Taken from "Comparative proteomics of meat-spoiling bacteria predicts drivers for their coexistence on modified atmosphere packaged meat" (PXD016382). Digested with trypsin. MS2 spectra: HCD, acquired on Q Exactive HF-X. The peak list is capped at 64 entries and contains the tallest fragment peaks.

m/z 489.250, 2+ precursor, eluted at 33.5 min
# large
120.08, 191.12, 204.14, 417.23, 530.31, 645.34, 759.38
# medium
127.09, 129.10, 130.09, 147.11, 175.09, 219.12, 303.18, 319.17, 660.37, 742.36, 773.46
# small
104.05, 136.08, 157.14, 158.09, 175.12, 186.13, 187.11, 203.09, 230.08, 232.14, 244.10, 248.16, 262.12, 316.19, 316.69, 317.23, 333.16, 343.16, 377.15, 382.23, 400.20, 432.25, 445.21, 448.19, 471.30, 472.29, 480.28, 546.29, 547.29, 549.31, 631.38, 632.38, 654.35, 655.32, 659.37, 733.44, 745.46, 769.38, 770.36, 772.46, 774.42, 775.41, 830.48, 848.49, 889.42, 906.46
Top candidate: AFNDLNAGR, probability 0.99
PTMs: none; Formula: C41H64N14O14; Cleavages seen: 8 of 8; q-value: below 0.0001; Precursor neutral mass: 976.485 Da
Explained peaks: 120.08 = Imm-F | 158.09 = y1-NH3 | 175.12 = y1 | 191.12 = a2 | 219.12 = b2 | 230.08 = int(ND) | 232.14 = y2 | 262.12 = int(FN) | 303.18 = y3 | 333.16 = b3 | 343.16 = int(NDL) | 377.15 = int(FND) | 400.20 = y4-NH3 | 417.23 = y4 | 445.21 = y8-NH3²⁺ | 448.19 = b4 | 530.31 = y5 | 645.34 = y6 | 742.36 = y7-NH3 | 759.38 = y7 | 889.42 = y8-NH3 | 906.46 = y8